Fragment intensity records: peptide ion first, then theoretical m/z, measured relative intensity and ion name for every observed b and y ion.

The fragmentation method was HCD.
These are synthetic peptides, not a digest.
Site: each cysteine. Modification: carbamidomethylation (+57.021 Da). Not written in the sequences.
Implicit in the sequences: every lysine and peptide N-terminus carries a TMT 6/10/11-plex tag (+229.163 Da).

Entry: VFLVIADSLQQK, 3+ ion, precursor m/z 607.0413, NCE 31
m/z = 1187.724 | int = 2 | id = b9
m/z = 1074.640 | int = 18 | id = b8
m/z = 1018.573 | int = 6 | id = y7
m/z = 987.608 | int = 22 | id = b7
m/z = 947.536 | int = 6 | id = y6
m/z = 872.581 | int = 13 | id = b6
m/z = 832.509 | int = 7 | id = y5
m/z = 801.544 | int = 51 | id = b5
m/z = 745.477 | int = 9 | id = y4
m/z = 688.460 | int = 100 | id = b4
m/z = 632.393 | int = 74 | id = y3
m/z = 589.391 | int = 25 | id = b3
m/z = 504.334 | int = 72 | id = y2
m/z = 476.307 | int = 5 | id = b2
m/z = 376.276 | int = 50 | id = y1
m/z = 329.239 | int = 2 | id = b1
m/z = 316.700 | int = 3 | id = y3²⁺

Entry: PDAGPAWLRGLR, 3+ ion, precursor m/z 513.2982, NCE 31
m/z = 1037.562 | int = 1 | id = b8
m/z = 924.478 | int = 6 | id = b7
m/z = 738.398 | int = 25 | id = b6
m/z = 682.388 | int = 25 | id = b11²⁺
m/z = 625.846 | int = 4 | id = b10²⁺
m/z = 614.410 | int = 1 | id = y5
m/z = 606.336 | int = 4 | id = y11²⁺
m/z = 570.308 | int = 38 | id = b4
m/z = 548.822 | int = 100 | id = y10²⁺
m/z = 501.326 | int = 2 | id = y4
m/z = 484.793 | int = 3 | id = y8²⁺
m/z = 442.250 | int = 43 | id = b2
m/z = 400.748 | int = 2 | id = y6²⁺
m/z = 345.224 | int = 10 | id = y3
m/z = 307.708 | int = 3 | id = y5²⁺
m/z = 288.203 | int = 1 | id = y2
m/z = 175.119 | int = 23 | id = y1

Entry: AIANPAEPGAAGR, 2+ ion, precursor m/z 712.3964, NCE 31
m/z = 1249.674 | int = 3 | id = b12
m/z = 1123.585 | int = 20 | id = y12
m/z = 1121.615 | int = 1 | id = b10
m/z = 1010.501 | int = 32 | id = y11
m/z = 939.464 | int = 22 | id = y10
m/z = 896.504 | int = 67 | id = b7
m/z = 825.421 | int = 50 | id = y9
m/z = 767.461 | int = 13 | id = b6
m/z = 728.369 | int = 4 | id = y8
m/z = 696.424 | int = 4 | id = b5
m/z = 657.331 | int = 4 | id = y7
m/z = 599.371 | int = 62 | id = b4
m/z = 528.289 | int = 100 | id = y6
m/z = 485.328 | int = 34 | id = b3
m/z = 414.291 | int = 47 | id = b2
m/z = 413.214 | int = 1 | id = y9²⁺
m/z = 374.215 | int = 4 | id = y4
m/z = 303.178 | int = 3 | id = y3
m/z = 301.207 | int = 48 | id = b1
m/z = 232.140 | int = 3 | id = y2
m/z = 175.119 | int = 9 | id = y1

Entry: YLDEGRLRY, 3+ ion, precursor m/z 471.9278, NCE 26
m/z = 750.387 | int = 22 | id = b4
m/z = 621.345 | int = 89 | id = b3
m/z = 506.318 | int = 6 | id = b2
m/z = 397.219 | int = 100 | id = y6²⁺
m/z = 393.234 | int = 6 | id = b1
m/z = 332.698 | int = 44 | id = y5²⁺

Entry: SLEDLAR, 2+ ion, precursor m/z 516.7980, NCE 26
m/z = 858.477 | int = 25 | id = b6
m/z = 787.440 | int = 12 | id = b5
m/z = 674.356 | int = 100 | id = b4
m/z = 559.329 | int = 12 | id = b3
m/z = 359.240 | int = 100 | id = y3
m/z = 175.119 | int = 38 | id = y1

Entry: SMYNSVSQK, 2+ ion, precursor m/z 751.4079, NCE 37
m/z = 1185.614 | int = 18 | id = y8
m/z = 1126.540 | int = 12 | id = b8
m/z = 1054.573 | int = 30 | id = y7
m/z = 998.481 | int = 28 | id = b7
m/z = 911.449 | int = 39 | id = b6
m/z = 891.510 | int = 37 | id = y6
m/z = 812.381 | int = 53 | id = b5
m/z = 777.467 | int = 38 | id = y5
m/z = 725.349 | int = 49 | id = b4
m/z = 690.435 | int = 26 | id = y4
m/z = 611.306 | int = 41 | id = b3
m/z = 591.366 | int = 100 | id = y3
m/z = 504.334 | int = 42 | id = y2
m/z = 448.243 | int = 63 | id = b2
m/z = 376.276 | int = 93 | id = y1
m/z = 317.202 | int = 73 | id = b1

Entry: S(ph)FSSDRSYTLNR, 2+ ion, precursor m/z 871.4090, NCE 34
m/z = 1453.656 | int = 13 | id = b10
m/z = 1198.581 | int = 5 | id = y10
m/z = 909.490 | int = 43 | id = y7
m/z = 753.389 | int = 72 | id = y6
m/z = 727.332 | int = 7 | id = b10²⁺
m/z = 673.328 | int = 26 | id = y11²⁺
m/z = 666.357 | int = 16 | id = y5
m/z = 599.794 | int = 8 | id = y10²⁺
m/z = 556.278 | int = 8 | id = y9²⁺
m/z = 503.294 | int = 11 | id = y4
m/z = 455.249 | int = 49 | id = y7²⁺
m/z = 402.246 | int = 10 | id = y3
m/z = 397.169 | int = 5 | id = b1
m/z = 289.162 | int = 11 | id = y2
m/z = 175.119 | int = 100 | id = y1